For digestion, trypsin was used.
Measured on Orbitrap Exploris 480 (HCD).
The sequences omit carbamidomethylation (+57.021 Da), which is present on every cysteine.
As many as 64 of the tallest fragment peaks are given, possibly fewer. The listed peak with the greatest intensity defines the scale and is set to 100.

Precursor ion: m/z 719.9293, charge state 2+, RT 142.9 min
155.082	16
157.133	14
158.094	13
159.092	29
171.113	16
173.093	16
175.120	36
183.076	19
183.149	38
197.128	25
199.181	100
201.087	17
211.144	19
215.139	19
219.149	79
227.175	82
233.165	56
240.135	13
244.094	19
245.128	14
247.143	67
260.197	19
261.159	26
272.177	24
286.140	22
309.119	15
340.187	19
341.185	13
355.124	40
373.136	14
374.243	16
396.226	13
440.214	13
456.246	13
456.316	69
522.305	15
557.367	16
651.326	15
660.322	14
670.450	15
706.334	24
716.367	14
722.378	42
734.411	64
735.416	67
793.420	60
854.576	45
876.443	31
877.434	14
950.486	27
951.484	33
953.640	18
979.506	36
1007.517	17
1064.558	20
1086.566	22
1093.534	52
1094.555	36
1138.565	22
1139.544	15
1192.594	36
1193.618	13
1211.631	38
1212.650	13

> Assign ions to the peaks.
260.20 y_2, 456.32 y_4, 557.37 y_5, 670.45 y_6, 854.58 y_8, 953.64 y_9, 201.09 b_2, 373.14 b_4, 183.08 b_2-H2O, 355.12 b_4-H2O, 173.09 a_2

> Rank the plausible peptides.
EAGDLVALLTPVIK (0.99)

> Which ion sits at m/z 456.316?
The annotation at m/z 456.316 is y_4, which stands for the last 4 residues (PVIK), charge 1+.